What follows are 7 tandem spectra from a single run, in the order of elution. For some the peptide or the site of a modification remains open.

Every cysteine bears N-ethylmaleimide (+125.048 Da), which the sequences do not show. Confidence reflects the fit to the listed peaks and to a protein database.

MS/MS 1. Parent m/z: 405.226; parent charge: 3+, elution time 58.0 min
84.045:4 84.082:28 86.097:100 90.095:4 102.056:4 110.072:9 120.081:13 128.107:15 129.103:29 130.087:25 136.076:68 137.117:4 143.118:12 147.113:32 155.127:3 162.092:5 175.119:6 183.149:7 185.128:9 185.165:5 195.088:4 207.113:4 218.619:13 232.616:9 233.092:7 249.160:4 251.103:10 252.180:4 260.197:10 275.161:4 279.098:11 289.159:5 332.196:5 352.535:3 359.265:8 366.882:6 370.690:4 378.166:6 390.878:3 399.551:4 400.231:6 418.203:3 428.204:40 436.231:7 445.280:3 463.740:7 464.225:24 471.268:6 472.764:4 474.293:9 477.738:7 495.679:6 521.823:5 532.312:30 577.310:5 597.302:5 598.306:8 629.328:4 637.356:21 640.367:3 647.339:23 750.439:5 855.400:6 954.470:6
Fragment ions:
- 86.097: immonium L/I
- 136.076: immonium Y
- 428.204: b7++
- 147.113: y1
- 129.103: y1-H2O
- 84.082: immonium K-NH3
- 130.087: y1-NH3
- 464.225: b4
- 637.356: y5
- 279.098: internal YD
- 251.103: internal YD-CO
- 260.197: y2
- 474.293: y4
- 232.616: b4++
- 110.072: immonium H
- 359.265: y3
- 436.231: a4
- 477.738: b8++
- 378.166: internal YDV
- 954.470: b8
- 855.400: b7
- 750.439: y6
- 577.310: b5
- 289.159: b5++
- 370.690: b6++
- 399.551: p-NH3+++
- 472.764: y8++
- 195.088: internal GH
Best candidate: (+26)-DKGHIYDVLK (confidence 0.85); another sequence or form (confidence 0.15)

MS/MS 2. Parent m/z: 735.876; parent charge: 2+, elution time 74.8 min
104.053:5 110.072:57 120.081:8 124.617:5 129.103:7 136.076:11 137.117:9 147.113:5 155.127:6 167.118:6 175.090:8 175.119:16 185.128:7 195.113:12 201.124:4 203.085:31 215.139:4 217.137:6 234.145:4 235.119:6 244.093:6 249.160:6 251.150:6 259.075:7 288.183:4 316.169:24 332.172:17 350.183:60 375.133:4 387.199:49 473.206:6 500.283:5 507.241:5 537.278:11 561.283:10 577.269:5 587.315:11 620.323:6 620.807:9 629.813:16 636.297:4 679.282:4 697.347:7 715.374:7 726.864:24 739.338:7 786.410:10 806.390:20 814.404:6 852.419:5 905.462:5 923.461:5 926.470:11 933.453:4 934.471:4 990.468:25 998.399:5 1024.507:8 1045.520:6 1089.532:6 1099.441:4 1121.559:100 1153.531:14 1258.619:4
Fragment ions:
- 1121.559: y10
- 350.183: b3
- 110.072: immonium H
- 726.864: p-H2O++
- 332.172: b3-H2O
- 629.813: y11++
- 175.119: y1
- 195.113: b2-H2O
- 537.278: y4
- 561.283: y10++
- 620.807: y11-H2O++
- 120.081: immonium F
- 1024.507: y9
- 739.338: y6
- 185.128: a2
- 235.119: internal HP
- 251.150: internal LH
- 852.419: y7
- 923.461: y8
- 1258.619: y11
- 201.124: internal IS
- 934.471: b9
Best candidate: (ac)-GLHPTAISDSFQR (confidence 0.50); another sequence or form (confidence 0.50)

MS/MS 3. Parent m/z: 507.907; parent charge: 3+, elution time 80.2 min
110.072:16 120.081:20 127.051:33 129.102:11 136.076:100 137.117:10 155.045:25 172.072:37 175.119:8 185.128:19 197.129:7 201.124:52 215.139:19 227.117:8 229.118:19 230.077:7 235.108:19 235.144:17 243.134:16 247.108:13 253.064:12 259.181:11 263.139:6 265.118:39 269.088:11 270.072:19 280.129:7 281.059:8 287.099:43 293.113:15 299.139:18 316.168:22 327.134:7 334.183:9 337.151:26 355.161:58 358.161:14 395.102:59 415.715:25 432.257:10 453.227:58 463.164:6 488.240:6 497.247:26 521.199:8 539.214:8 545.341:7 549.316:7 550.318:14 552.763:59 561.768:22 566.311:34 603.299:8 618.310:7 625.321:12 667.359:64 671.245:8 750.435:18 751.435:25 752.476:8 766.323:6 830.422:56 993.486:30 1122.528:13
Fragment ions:
- 136.076: immonium Y
- 667.359: y5
- 552.763: y8-H2O++
- 453.227: y3
- 830.422: y6
- 201.124: internal DI-CO
- 287.099: b3
- 265.118: internal YT
- 172.072: b2
- 566.311: y4
- 993.486: y7
- 497.247: y7++
- 415.715: y6++
- 155.045: b2-NH3
- 561.768: y8++
- 316.168: y2
- 215.139: internal TI
- 229.118: internal DI
- 185.128: y1
- 270.072: b3-NH3
- 299.139: y2-NH3
- 243.134: internal IE
- 110.072: immonium H
- 293.113: internal EY
- 358.161: internal DIE
- 1122.528: y8
- 247.108: internal YT-H2O
- 269.088: b3-H2O
- 334.183: y5++
- 227.117: y3++
- 197.129: internal TI-H2O
- 618.310: y9++
- 230.077: internal ND
- 327.134: internal YY
- 488.240: y7-H2O++
Best candidate: GNDIEYYTIHMR(+10) (confidence 0.99)

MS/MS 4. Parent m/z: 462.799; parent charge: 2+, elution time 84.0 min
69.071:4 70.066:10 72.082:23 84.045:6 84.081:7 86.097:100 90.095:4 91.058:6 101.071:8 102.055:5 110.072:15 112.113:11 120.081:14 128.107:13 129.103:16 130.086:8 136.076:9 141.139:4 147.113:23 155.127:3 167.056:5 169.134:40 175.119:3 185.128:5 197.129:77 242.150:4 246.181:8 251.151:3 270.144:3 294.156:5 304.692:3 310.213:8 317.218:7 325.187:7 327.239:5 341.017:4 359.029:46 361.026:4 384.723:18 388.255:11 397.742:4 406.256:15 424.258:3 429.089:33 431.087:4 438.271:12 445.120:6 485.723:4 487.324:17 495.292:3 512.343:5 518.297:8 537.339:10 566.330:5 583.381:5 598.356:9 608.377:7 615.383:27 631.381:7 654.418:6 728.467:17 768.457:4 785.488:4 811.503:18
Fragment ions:
- 86.097: immonium L/I
- 197.129: b2
- 169.134: a2
- 615.383: y6
- 147.113: y1
- 72.082: immonium V
- 487.324: y5
- 728.467: y7
- 129.103: y1-H2O
- 438.271: b4
- 112.113: a1
- 388.255: y4
- 537.339: b5
- 598.356: y6-NH3
- 130.086: y1-NH3
- 246.181: y2
- 101.071: immonium Q
- 310.213: b3
- 317.218: y3
- 608.377: b6
- 84.081: immonium K-NH3
- 84.045: immonium Q-NH3
- 242.150: internal LQ
- 768.457: y8-NH3
- 785.488: y8
Best candidate: (+26)-IGLQVAAVK (confidence 0.70); another sequence or form (confidence 0.30)

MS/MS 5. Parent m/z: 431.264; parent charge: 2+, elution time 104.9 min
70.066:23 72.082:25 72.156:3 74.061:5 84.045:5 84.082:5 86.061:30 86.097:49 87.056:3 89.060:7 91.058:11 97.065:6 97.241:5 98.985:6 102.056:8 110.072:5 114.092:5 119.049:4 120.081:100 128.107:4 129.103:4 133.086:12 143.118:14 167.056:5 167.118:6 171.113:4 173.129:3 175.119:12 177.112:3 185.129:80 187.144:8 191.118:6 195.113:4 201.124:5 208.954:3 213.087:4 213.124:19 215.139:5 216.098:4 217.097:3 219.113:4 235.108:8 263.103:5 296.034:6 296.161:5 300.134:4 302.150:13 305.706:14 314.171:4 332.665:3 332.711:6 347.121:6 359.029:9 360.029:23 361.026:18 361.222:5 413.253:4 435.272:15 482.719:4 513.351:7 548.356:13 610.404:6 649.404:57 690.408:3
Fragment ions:
- 120.081: immonium F
- 185.129: a2
- 649.404: y5
- 86.097: immonium L/I
- 86.061: a1
- 72.082: immonium V
- 213.124: b2
- 435.272: y3
- 548.356: y4
- 175.119: y1
- 187.144: internal TI-CO
- 201.124: internal VT
- 74.061: immonium T
- 296.161: b3-H2O
- 215.139: internal TI
- 195.113: b2-H2O
- 314.171: b3
- 173.129: internal VT-CO
Best candidate: (ac)-AVTIFLR (confidence 0.75); another sequence or form (confidence 0.25)

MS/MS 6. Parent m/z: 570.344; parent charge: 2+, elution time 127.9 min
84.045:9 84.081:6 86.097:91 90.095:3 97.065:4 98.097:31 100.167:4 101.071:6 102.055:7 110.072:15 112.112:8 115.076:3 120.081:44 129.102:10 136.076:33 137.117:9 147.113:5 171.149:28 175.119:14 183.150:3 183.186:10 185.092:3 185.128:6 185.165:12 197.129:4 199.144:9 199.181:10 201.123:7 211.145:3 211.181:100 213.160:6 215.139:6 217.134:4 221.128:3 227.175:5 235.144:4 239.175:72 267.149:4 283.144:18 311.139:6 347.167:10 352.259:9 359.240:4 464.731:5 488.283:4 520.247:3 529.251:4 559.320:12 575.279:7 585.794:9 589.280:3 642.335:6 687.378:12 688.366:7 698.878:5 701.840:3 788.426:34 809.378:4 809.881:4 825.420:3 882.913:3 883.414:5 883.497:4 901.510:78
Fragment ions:
- 211.181: a2
- 86.097: immonium L/I
- 901.510: y8
- 239.175: b2
- 788.426: y7
- 175.119: y1
- 185.165: internal VL-CO
- 687.378: y6
- 559.320: y5
- 84.045: immonium E-H2O
- 352.259: b3
- 112.112: a1
- 102.055: immonium E
- 101.071: immonium Q
- 215.139: internal LT
- 213.160: internal VL
- 185.128: internal LA
- 883.497: y8-H2O
- 488.283: y4
- 359.240: y3
- 197.129: internal LT-H2O
Best candidate: (+26)-IVLTQAELAR (confidence 0.70); another sequence or form (confidence 0.30)

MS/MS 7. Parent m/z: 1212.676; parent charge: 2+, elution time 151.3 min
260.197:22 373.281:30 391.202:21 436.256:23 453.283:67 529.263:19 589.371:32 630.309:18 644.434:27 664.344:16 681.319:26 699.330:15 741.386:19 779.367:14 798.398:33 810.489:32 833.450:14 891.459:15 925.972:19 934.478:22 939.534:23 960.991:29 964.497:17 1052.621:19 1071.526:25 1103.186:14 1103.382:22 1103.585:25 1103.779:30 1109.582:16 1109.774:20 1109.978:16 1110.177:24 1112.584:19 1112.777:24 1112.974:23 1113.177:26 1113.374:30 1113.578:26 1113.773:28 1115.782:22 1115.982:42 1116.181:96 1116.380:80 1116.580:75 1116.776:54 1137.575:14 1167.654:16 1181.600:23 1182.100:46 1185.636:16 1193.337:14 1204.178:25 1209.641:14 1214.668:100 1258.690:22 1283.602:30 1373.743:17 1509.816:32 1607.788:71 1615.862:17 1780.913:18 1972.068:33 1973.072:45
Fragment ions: nothing assigned
Best candidate: no peptide assigned

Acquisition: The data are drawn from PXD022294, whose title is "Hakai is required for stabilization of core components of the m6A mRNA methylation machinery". The sample originates from Drosophila melanogaster. Sample details: strain: S2R+; material: cells; silac mix: Hakai knockdown (heavy) vs lacZ control knockdown (light), forward. For digestion, trypsin was used. Acquired on Q Exactive Plus with HCD.